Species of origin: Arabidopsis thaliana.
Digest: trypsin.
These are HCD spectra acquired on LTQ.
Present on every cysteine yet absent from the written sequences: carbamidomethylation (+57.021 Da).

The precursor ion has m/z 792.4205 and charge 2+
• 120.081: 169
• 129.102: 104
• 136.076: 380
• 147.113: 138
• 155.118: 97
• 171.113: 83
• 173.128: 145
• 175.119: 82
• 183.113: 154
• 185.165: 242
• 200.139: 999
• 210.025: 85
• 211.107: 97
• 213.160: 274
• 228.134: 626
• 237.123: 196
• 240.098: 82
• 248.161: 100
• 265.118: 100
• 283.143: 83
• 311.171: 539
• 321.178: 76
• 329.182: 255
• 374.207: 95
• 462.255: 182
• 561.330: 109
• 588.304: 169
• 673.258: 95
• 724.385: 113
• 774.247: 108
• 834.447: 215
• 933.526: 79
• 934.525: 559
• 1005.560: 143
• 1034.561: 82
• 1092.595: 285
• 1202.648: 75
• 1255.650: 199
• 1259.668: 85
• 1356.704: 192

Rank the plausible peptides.
NLTYSAPLYVDVTK - 99%

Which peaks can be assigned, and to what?
y(1)-H2O 129.102; Y immonium 136.076; y(1) 147.113; a(2) 200.139; b(2)-NH3 211.107; b(2) 228.134; int(TY-CO) 237.123; y(2) 248.161; int(TY) 265.118; b(3)-H2O 311.171; b(3) 329.182; int(PLY) 374.207; y(4) 462.255; int(PLYVD) 588.304; y(6) 724.385; y(8) 934.525; y(9) 1005.560; y(10) 1092.595; y(11) 1255.650; y(12) 1356.704

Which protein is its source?
DNA-directed RNA polymerase II subunit 2 (NRPB2, P38420), residues 119 to 132; the same sequence is also encoded elsewhere (other genes: 1).

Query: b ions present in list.
b2 and b3.